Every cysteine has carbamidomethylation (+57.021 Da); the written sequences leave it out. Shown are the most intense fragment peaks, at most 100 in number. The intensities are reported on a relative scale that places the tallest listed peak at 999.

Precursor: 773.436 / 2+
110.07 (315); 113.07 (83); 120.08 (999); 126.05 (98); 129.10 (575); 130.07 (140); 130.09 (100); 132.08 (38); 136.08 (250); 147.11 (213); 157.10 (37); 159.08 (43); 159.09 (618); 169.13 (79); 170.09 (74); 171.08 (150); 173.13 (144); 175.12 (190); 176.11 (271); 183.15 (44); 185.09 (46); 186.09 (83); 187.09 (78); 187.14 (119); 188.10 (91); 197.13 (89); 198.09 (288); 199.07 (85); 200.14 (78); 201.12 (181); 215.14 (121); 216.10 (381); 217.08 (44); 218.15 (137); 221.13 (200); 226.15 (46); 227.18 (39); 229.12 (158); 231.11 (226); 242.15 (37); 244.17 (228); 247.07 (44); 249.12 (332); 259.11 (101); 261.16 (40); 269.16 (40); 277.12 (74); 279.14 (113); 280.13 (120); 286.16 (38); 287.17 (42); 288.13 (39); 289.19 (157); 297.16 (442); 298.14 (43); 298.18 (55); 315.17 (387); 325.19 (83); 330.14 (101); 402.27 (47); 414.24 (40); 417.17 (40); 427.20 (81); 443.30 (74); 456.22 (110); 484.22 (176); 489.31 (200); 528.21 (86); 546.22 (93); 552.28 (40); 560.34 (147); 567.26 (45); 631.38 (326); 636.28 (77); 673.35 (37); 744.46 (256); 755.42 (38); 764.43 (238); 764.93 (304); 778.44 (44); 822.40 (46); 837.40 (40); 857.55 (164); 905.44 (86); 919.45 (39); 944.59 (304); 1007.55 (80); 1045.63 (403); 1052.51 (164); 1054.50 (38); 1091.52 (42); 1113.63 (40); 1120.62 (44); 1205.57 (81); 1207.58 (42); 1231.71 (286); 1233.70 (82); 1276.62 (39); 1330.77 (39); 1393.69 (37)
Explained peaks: 147.11 -> y1 +K; 218.15 -> y2 +A; 289.19 -> y3 +A; 402.27 -> y4 +I; 489.31 -> y5 +S; 560.34 -> y6 +A; 631.38 -> y7 +A; 744.46 -> y8 +I; 857.55 -> y9 +L; 944.59 -> y10 +S; 1045.63 -> y11 +T; 1231.71 -> y12 +W; 1330.77 -> y13 +V; 216.10 -> b2 +QS; 315.17 -> b3 +V; 129.10 -> y1-H2O; 130.09 -> y1-NH3; 200.14 -> y2-H2O; 201.12 -> y2-NH3; 198.09 -> b2-H2O; 199.07 -> b2-NH3; 297.16 -> b3-H2O; 298.14 -> b3-NH3; 484.22 -> b4-NH3; 188.10 -> a2; 287.17 -> a3; 764.43 -> parent-H2O++; 764.93 -> parent-NH3++; 159.08 -> internal AS; 227.18 -> internal LI; 286.16 -> internal VW; 288.13 -> internal WT; 159.09 -> imm W
Sequence: QSVWTSLIAASIAAK [confident, 99%]
Calculated monoisotopic mass: 1544.8562 Da
Explained intensity: 49%
Protein: Dihydropteridine reductase (NEMVEDRAFT_v1g242045, A7S0R5)
Location: 107-121
Organism: Nematostella vectensis

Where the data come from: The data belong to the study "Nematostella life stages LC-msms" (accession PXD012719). Sample species: Nematostella vectensis. Proteins were digested with trypsin. Fragmentation by HCD; spectra measured on Q Exactive.